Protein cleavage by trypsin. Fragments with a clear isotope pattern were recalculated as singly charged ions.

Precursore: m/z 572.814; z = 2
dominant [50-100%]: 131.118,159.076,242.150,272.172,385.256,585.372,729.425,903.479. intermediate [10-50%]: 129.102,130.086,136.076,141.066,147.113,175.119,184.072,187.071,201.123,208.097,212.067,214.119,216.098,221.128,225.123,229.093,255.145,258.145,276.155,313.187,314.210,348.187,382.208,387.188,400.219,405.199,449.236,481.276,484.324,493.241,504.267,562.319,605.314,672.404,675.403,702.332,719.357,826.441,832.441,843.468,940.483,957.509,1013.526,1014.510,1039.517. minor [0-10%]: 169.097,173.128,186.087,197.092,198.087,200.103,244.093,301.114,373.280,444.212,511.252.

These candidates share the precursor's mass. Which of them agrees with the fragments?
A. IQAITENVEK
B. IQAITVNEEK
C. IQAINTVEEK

C (IQAINTVEEK).

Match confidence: 99%
Assigned peaks:
147.113  y(1)
276.155  y(2)
405.199  y(3)
504.267  y(4)
605.314  y(5)
719.357  y(6)
832.441  y(7)
903.479  y(8)
242.150  b(2)
313.187  b(3)
129.102  y(1)-H2O
130.086  y(1)-NH3
258.145  y(2)-H2O
387.188  y(3)-H2O
702.332  y(6)-NH3
1013.526  y(9)-H2O
1014.510  y(9)-NH3
225.123  b(2)-NH3
400.219  internal-AINT
444.212  internal-NTVE